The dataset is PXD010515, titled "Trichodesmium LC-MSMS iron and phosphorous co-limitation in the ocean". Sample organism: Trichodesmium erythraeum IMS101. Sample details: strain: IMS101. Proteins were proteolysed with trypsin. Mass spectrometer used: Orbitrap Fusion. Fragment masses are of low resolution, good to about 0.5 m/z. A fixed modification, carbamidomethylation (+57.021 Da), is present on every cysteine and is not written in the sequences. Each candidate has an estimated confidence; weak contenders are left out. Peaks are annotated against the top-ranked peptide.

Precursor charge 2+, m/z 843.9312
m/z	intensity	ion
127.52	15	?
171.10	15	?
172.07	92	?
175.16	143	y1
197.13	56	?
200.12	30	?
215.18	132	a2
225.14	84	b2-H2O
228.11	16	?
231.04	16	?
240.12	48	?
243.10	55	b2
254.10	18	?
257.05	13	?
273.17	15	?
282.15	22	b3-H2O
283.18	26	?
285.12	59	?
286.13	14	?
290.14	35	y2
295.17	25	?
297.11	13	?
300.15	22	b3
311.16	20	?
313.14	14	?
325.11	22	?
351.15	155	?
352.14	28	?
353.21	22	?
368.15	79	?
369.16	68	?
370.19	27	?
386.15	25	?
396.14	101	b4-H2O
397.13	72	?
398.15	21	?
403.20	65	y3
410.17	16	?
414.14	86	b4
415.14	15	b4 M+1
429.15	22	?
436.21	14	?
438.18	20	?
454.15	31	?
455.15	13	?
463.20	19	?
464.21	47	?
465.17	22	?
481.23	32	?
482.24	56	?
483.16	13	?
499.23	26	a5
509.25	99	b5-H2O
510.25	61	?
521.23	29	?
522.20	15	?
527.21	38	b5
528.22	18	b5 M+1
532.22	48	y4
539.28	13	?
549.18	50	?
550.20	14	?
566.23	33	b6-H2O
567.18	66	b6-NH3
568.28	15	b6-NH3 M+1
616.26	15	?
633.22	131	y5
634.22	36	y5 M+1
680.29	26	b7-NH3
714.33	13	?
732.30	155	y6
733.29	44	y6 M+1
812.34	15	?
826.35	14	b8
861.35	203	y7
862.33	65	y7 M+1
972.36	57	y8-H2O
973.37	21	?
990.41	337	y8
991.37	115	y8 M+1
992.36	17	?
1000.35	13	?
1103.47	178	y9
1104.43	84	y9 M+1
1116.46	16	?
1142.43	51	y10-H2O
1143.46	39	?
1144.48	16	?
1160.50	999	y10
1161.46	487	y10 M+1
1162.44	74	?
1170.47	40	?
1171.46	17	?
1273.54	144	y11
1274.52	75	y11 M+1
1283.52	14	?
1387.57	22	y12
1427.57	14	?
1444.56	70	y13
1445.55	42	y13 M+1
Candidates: {"ELGNIGLEEVTEIDR": "99%"}
Chemical formula: C71H119N19O28 | Calculated mass: 1685.8472 Da | Error: +0.4 ppm | Matched intensity: 71% | Cleavages seen: 13 of 14 | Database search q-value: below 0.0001 | Observed mass: 1685.848 Da | Stretches of unproven order: E1-L2